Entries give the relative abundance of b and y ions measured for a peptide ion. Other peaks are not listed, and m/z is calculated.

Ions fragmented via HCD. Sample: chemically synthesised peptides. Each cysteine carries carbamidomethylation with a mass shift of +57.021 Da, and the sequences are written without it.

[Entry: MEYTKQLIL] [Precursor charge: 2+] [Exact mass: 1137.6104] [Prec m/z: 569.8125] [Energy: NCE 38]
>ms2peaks
132.102 / 32 [y1]
245.186 / 19 [y2]
261.090 / 100 [b2]
391.181 / 1 [b6^2+]
424.154 / 21 [b3]
486.329 / 1 [y4]
525.201 / 19 [b4]
614.424 / 9 [y5]
653.296 / 11 [b5]
715.471 / 4 [y6]
781.355 / 53 [b6]
878.535 / 2 [y7]
894.439 / 26 [b7]
1007.577 / 2 [y8]

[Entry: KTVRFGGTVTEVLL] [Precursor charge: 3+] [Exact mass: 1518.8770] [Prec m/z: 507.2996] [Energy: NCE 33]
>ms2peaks
132.102 / 55 [y1]
245.186 / 34 [y2]
424.243 / 5 [b8^2+]
473.777 / 16 [b9^2+]
485.319 / 2 [b4]
524.301 / 23 [b10^2+]
574.345 / 1 [y5]
588.822 / 100 [b11^2+]
638.356 / 29 [b12^2+]
694.898 / 2 [b13^2+]
847.478 / 2 [b8]
946.547 / 5 [b9]
1047.595 / 2 [b10]
1176.637 / 9 [b11]

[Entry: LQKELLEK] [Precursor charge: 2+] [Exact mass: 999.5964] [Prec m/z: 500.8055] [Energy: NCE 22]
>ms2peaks
147.113 / 15 [y1]
242.150 / 73 [b2]
276.155 / 9 [y2]
370.245 / 3 [b3]
380.234 / 5 [y6^2+]
389.239 / 6 [y3]
427.753 / 1 [b7^2+]
444.263 / 34 [y7^2+]
499.287 / 6 [b4]
502.324 / 7 [y4]
612.372 / 4 [b5]
631.366 / 24 [y5]
725.456 / 6 [b6]
759.461 / 100 [y6]
854.498 / 10 [b7]
887.520 / 7 [y7]

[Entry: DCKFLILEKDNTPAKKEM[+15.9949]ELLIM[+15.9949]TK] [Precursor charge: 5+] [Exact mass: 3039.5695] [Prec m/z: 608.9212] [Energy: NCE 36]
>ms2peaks
147.113 / 86 [y1]
248.160 / 65 [y2]
254.644 / 4 [y4^2+]
276.065 / 55 [b2]
311.186 / 4 [y5^2+]
332.660 / 5 [b5^2+]
389.202 / 5 [b6^2+]
395.196 / 74 [y3]
404.160 / 32 [b3]
445.744 / 3 [b7^2+]
505.767 / 3 [y8^2+]
508.280 / 77 [y4]
521.954 / 18 [y13^3+]
549.280 / 20 [b14^3+]
551.228 / 74 [b4]
574.313 / 12 [b9^2+]
621.364 / 71 [y5]
631.826 / 10 [b10^2+]
631.994 / 4 [y16^3+]
634.335 / 15 [y10^2+]
664.312 / 100 [b5]
674.692 / 27 [y17^3+]
688.848 / 13 [b11^2+]
698.383 / 13 [y11^2+]
717.706 / 22 [y18^3+]
733.901 / 14 [y12^2+]
739.371 / 10 [b12^2+]
755.401 / 26 [y19^3+]
777.396 / 38 [b6]
782.428 / 41 [y13^2+]
793.095 / 6 [y20^3+]
807.411 / 7 [b20^3+]
832.952 / 5 [y14^2+]
863.491 / 8 [y7]
890.480 / 9 [b7]
947.487 / 10 [y16^2+]
1011.534 / 5 [y17^2+]

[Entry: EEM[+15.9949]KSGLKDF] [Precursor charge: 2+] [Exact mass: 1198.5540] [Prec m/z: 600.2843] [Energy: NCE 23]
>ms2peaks
166.086 / 7 [y1]
259.092 / 7 [b2]
281.113 / 36 [y2]
409.208 / 14 [y3]
460.231 / 14 [b8^2+]
471.242 / 36 [y8^2+]
517.745 / 100 [b9^2+]
535.763 / 14 [y9^2+]
579.314 / 14 [y5]
666.346 / 21 [y6]
791.360 / 14 [b7]
794.441 / 14 [y7]
919.455 / 21 [b8]
941.476 / 14 [y8]